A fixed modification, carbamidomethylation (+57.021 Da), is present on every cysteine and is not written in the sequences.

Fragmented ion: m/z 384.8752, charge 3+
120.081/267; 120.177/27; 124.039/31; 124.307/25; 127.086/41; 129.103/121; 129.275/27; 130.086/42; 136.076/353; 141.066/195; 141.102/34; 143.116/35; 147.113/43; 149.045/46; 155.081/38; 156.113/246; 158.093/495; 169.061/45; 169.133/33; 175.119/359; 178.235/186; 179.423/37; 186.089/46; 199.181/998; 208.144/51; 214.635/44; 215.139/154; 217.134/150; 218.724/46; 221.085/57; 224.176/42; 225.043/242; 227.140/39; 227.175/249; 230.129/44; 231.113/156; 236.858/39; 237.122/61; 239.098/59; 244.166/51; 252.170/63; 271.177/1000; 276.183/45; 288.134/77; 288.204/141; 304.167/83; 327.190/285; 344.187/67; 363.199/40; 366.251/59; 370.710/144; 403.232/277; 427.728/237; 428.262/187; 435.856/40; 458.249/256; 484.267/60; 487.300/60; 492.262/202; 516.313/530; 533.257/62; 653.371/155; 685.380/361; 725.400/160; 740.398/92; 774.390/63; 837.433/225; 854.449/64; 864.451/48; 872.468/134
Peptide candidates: {"NALNSHLVER": 0.99}
Modified residues: none | Error: -0.8 ppm | Matched intensity: 39% | Bonds covered: 8 of 9 | Order not fixed by the main ion series: N1-A2
Peak labels:
- y1+, 175.119
- y2+, 304.167
- y3+, 403.232
- y4+, 516.313
- y5+, 653.371
- y5++, 327.190
- y6+, 740.398
- y6++, 370.710
- y7+, 854.449
- y7++, 427.728
- y8++, 484.267
- b2+, 186.089
- y7-NH3+, 837.433
- b2-NH3+, 169.061
- a2+, 158.093
- a3+, 271.177

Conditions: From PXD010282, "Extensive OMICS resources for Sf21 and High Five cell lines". Species listed for the study: Spodoptera frugiperda and Trichoplusia ni. Recorded for this sample: strain: High Five; material: cells; extract: tryptic peptides, high pH reversed-phase prefractionated; method: MaxQuant Andromeda peak list, HCD FTMS. Digestion was done with trypsin. Note that fragments of known charge are reported as if singly charged.